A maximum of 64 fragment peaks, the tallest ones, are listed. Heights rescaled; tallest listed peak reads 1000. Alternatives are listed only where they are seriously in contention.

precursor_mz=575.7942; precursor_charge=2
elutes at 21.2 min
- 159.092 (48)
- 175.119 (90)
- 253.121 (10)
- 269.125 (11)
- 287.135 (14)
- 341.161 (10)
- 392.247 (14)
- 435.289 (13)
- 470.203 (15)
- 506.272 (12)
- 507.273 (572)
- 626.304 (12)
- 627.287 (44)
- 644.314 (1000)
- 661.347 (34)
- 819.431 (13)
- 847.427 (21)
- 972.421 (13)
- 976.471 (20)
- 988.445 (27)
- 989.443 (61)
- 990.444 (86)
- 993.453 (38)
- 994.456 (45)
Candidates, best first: {"[+304.2071]-SDPGWER": "98%"}
Modifications: a TMTpro tag on the N-terminus; Error: -0.1 ppm; Intensity explained: 86%; From protein: Misshapen-like kinase 1 (Mink1, Q9JM52); Position in protein: 706-712; Precursor neutral mass: 1149.574 Da; Residues whose order the peaks leave open: P3-G4
Peak annotations:
644.314: y5+
507.273: b2+
175.119: y1+
159.092: imm W
627.287: y5-NH3+
661.347: b4+
847.427: b5+
976.471: b6+
470.203: internal-PGWE
287.135: y2-NH3+
392.247: b1+
819.431: a5+
626.304: y5-H2O+
341.161: internal-PGW

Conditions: Sampled organism(s): Mus musculus. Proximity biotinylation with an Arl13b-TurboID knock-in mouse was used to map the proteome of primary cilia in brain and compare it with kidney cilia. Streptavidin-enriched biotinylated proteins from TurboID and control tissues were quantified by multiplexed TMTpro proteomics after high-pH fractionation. Sample conditions: extract: streptavidin-enriched biotinylated proteins; fraction: fraction 2. The protein sample was treated with trypsin for digestion. Precursor fragmentation: HCD.